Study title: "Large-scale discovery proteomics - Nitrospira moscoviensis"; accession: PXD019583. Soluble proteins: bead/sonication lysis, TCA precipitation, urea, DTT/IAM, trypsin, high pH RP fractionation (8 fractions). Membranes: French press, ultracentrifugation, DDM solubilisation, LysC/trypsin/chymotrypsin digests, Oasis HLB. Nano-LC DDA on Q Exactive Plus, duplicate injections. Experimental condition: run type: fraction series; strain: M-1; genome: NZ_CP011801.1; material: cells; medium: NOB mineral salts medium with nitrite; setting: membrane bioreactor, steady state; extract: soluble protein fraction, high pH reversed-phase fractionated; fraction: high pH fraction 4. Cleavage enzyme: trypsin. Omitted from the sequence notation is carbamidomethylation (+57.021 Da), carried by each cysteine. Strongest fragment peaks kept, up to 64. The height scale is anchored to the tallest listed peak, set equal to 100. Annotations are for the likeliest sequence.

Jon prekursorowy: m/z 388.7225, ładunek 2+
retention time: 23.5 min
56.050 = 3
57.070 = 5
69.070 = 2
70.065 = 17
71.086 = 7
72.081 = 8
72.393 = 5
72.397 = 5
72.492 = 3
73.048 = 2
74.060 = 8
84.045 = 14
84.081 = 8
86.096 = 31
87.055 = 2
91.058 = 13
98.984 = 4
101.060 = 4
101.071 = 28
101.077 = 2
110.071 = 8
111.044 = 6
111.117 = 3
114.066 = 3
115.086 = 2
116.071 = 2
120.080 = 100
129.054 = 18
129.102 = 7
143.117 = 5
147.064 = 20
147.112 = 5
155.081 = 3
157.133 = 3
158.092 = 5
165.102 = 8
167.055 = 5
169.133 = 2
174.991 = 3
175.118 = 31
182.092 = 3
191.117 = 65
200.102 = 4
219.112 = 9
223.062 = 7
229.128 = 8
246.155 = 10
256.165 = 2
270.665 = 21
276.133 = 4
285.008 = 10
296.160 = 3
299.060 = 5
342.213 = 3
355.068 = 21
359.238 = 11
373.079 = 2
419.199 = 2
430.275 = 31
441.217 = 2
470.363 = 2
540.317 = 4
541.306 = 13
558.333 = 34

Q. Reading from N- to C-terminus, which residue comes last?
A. Arginine [R].

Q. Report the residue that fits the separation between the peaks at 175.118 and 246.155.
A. gap=71.037; residue=alanine (A); residue mass=71.037

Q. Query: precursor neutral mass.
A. 775.430 Da. Working: subtract the proton mass 1.00728 from the m/z, then multiply by 2.

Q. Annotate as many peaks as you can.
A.
120.080,Imm-F
191.117,a2
558.333,y5
430.275,y4
86.096,Imm-L/I
175.118,y1
101.071,Imm-Q
84.045,Imm-Q-NH3
541.306,y5-NH3
359.238,y3
246.155,y2
219.112,b2
229.128,y2-NH3
158.092,y1-NH3
276.133,int. FQ
200.102,int. QA
342.213,y3-NH3
256.165,int. ALA

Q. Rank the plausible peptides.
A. {"AFQALAR": "99%"}

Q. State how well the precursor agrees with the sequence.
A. Theory gives m/z 388.7243; the error is then -4.7 ppm.

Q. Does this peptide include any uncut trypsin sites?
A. No, none.

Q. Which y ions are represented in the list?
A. y1, y2, y3, y4 and y5.